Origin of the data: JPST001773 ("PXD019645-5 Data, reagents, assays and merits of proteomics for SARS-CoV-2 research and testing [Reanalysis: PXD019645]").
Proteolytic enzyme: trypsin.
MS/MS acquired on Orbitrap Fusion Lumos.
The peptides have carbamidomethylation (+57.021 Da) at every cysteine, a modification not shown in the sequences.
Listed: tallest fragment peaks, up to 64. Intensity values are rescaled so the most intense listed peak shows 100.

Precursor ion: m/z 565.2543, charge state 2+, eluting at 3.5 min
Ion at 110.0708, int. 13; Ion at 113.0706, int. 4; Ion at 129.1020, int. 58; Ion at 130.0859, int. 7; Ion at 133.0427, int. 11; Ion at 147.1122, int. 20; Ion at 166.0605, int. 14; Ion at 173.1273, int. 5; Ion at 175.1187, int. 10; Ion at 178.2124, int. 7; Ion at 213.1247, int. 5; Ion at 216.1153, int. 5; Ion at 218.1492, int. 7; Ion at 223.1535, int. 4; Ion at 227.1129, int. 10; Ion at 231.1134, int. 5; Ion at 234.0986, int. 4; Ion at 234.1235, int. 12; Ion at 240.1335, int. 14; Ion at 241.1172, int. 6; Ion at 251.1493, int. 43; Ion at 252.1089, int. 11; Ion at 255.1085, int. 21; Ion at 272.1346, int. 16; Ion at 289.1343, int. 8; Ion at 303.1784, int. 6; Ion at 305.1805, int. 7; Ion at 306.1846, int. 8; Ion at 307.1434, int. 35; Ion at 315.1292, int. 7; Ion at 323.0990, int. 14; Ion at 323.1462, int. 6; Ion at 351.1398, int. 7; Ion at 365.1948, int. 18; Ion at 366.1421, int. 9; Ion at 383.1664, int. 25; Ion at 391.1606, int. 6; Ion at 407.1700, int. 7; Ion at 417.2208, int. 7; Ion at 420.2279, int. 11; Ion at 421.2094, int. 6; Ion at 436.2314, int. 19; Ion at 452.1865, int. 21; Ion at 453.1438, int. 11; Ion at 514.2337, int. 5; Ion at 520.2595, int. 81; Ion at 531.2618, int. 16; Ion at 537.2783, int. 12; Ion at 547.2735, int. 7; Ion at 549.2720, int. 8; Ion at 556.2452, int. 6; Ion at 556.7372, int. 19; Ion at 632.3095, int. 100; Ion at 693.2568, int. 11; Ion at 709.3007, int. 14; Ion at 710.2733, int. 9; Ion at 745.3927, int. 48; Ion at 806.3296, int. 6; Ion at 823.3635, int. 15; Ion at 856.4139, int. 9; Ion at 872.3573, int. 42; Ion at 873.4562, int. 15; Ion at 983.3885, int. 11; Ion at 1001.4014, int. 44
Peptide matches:
1) KEYCELCK - almost certain, 99%
Formula: C47H76N12O16S2
Matched intensity: 38%
Bonds covered: 7 of 7
Observed mass: 1128.494 Da
Residues whose order the peaks leave open: none
Peak annotations: {"y(1)-H2O+": 129.1020, "y(7)+": 1001.4014, "y(6)+": 872.3573, "y(2)+": 307.1434, "y(1)+": 147.1122, "p-NH3++": 556.7372, "y(4)-H2O+": 531.2618, "b(6)+": 823.3635, "y(5)+": 709.3007, "b(2)-H2O+": 240.1335, "y(3)+": 420.2279, "imm C(cam)": 133.0427, "EYC internal": 453.1438, "b(7)+": 983.3885, "b(5)-NH3+": 693.2568, "b(5)+": 710.2733, "y(4)+": 549.2720, "y(2)-H2O+": 289.1343, "y(1)-NH3+": 130.0859, "p-H2O++": 556.2452, "b(2)-NH3+": 241.1172, "b(3)+": 421.2094, "b(6)-NH3+": 806.3296}